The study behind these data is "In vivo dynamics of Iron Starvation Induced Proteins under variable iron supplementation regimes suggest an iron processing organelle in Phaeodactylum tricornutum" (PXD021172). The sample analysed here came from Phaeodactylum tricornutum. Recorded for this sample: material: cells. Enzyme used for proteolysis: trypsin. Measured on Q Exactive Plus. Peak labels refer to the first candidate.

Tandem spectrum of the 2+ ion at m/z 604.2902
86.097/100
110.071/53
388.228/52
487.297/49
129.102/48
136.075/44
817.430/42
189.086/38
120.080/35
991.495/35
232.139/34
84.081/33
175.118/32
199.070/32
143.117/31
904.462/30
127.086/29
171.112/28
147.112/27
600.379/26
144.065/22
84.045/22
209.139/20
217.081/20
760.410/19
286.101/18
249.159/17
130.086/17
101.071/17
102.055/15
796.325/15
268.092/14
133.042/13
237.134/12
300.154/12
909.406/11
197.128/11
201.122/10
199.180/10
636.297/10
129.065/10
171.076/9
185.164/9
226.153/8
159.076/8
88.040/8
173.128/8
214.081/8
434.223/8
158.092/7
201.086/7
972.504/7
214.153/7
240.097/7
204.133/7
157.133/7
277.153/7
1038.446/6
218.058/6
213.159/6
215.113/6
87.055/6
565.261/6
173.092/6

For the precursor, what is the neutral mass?
Taking the proton mass 1.00728 off the m/z and then multiplying by 2 gives 1206.566 Da.

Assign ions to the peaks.
175.118 (y1), 232.139 (y2), 388.228 (y4), 487.297 (y5), 600.379 (y6), 760.410 (y7), 817.430 (y8), 904.462 (y9), 991.495 (y10), 217.081 (b2), 158.092 (y1-NH3), 215.113 (y2-NH3), 199.070 (b2-H2O), 286.101 (b3-H2O), 88.040 (a1), 189.086 (a2), 185.164 (internal IV-CO), 213.159 (internal IV), 218.058 (internal GC(cam)), 86.097 (imm(L/I)), 133.042 (imm(C(cam)))

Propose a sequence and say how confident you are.
DTSSGC(cam)IVGVGR, secure, 99%

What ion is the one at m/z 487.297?
Peak m/z 487.297 -> y5: the last 5 residues (VGVGR), charge 1+.

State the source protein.
isoleucine--tRNA ligase (PTTT1_LOCUS362, A0A8J9WZV3), residues 480 to 491.